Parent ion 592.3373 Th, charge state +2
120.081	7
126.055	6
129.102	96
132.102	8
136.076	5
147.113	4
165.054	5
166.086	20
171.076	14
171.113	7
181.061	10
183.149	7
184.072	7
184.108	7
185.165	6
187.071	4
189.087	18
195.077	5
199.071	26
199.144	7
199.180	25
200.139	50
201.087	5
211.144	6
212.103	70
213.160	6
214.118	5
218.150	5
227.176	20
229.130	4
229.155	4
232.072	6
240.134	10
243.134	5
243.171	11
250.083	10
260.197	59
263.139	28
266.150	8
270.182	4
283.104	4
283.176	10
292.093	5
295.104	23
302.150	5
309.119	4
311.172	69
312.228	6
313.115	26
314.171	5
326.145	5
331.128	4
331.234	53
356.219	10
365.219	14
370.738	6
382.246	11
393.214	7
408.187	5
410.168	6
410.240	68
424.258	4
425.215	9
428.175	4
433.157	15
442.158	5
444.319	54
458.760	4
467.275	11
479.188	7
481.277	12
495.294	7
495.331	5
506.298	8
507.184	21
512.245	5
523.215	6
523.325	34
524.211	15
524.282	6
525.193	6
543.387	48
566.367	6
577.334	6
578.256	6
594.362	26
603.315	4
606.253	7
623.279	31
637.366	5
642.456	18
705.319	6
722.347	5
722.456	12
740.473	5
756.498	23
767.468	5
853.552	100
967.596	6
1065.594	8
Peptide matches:
  ESNPNVVIAKL: secure, 99%
Molecular formula: C52H90N14O17 | Monoisotopic mass: 1182.6608 Da | Matched intensity: 49% | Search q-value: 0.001 | Source protein: Protein disulfide-isomerase 1 (pdi-1, Q17967) | Location: 411-421 | Organism: Caenorhabditis elegans | Precursor neutral mass: 1182.660 Da | Order taken from the database: E1-S2
Assignments: 132.102: y1, 189.087: a2, 199.071: b2-H2O, 243.171: y2-NH3, 260.197: y2, 311.172: int(PNV), 312.228: int(VVI), 313.115: b3-H2O, 326.145: int(NPN), 331.128: b3, 331.234: y3, 410.168: b4-H2O, 410.240: int(PNVV), 425.215: int(NPNV), 428.175: b4, 444.319: y4, 523.325: int(PNVVI), 524.211: b5-H2O, 525.193: b5-NH3, 543.387: y5, 594.362: int(PNVVIA), 623.279: b6-H2O, 642.456: y6, 722.347: b7-H2O, 756.498: y7, 853.552: y8, 967.596: y9

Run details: The sample was taken from Caenorhabditis elegans. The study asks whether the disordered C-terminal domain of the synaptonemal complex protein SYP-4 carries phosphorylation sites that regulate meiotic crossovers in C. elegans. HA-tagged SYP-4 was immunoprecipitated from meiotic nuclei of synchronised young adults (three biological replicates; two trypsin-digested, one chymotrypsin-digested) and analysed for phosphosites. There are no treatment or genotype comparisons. Digestion protease: chymotrypsin.